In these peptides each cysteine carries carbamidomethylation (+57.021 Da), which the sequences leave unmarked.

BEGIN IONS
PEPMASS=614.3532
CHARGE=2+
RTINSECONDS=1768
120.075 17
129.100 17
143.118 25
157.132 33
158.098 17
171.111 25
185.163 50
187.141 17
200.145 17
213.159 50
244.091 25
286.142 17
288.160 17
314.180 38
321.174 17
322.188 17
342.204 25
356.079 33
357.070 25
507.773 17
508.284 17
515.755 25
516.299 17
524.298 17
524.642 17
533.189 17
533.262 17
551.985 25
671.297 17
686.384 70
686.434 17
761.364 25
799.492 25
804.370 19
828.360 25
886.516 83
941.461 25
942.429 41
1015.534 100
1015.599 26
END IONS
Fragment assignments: [(516.299, "y4"), (686.384, "y6"), (799.492, "y7"), (886.516, "y8"), (1015.534, "y9"), (508.284, "y9++"), (213.159, "b2"), (342.204, "b3"), (524.298, "b5-H2O"), (185.163, "a2")]
Peptide call: VIESLGLQNVR
Confidence: 0.95
Alternatives: n/a
Chemical formula: C53H94N16O17
Precursor mass error: -5.2 ppm
Intensity explained: 41%
Bond coverage: 5 of 10
Protein: ABC transporter G family member 28 like (CEY00_Acc25964, A0A2R6PQ86)
Neutral mass: 1226.692 Da
Order not fixed by the main ion series: V1-I2, G6-L7, Q8-R11

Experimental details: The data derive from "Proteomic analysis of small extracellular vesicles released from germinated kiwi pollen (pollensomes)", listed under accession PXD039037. The sample analysed here came from Actinidia chinensis. Conditions of this sample: material: extracellular vesicles from pollen; treatment: germinated pollen; medium: germination medium (10% sucrose, boric acid, calcium nitrate). The peptides come from proteins digested with trypsin. What were the spectra measured on? TripleTOF 6600.